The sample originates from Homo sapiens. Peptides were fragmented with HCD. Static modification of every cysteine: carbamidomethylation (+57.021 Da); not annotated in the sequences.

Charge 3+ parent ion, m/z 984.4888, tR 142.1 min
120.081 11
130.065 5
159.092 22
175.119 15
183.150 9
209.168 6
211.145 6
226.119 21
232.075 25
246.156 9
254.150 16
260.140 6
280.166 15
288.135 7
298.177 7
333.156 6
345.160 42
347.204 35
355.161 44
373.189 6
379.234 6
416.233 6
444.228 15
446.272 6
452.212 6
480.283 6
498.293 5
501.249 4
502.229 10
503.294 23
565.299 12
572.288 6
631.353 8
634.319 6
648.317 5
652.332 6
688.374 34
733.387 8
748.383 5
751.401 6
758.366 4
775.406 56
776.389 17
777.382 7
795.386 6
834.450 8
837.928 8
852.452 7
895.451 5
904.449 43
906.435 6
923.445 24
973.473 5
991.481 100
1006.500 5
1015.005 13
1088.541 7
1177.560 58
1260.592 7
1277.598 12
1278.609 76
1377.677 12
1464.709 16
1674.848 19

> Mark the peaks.
175.119 y1
246.156 y2
347.204 y3
446.272 y4
503.294 y5
631.353 y6
688.374 y7
775.406 y8
904.449 y9
991.481 y10
1177.560 y11
1278.609 y12
1377.677 y13
1464.709 y14
1674.848 y16
837.928 y16(2+)
1015.005 y19(2+)
1088.541 y20(2+)
232.075 b2
345.160 b3
444.228 b4
572.288 b5
923.445 b8
1277.598 b11
973.473 y10-H2O
1006.500 y19-NH3(2+)
758.366 b7-H2O
416.233 a4
895.451 a8
183.150 internal-PL-CO
211.145 internal-PL
226.119 internal-PQ
260.140 internal-TW-CO
280.166 internal-PLS-H2O
288.135 internal-TW
298.177 internal-PLS
333.156 internal-QGF
355.161 internal-PQE
373.189 internal-CLV
452.212 internal-PQEP
498.293 internal-PLSVT
501.249 internal-CLVQ
502.229 internal-FPQE
565.299 internal-PQEPL
652.332 internal-PQEPLS
120.081 imm F
159.092 imm W

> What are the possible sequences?
ACLVQGFFPQEPLSVTWSESGQGVTAR
Confidence: 0.99
Lower-ranked matches: none

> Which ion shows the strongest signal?
The ion observed at m/z 991.481 is y10. It represents the last 10 residues (SESGQGVTAR), charge 1+.

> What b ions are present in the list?
b2, b3, b4, b5, b8 and b11.

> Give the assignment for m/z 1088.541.
That's y20(2+) at m/z 1088.541, in other words the last 20 residues (FPQEPLSVTWSESGQGVTAR), charge 2+.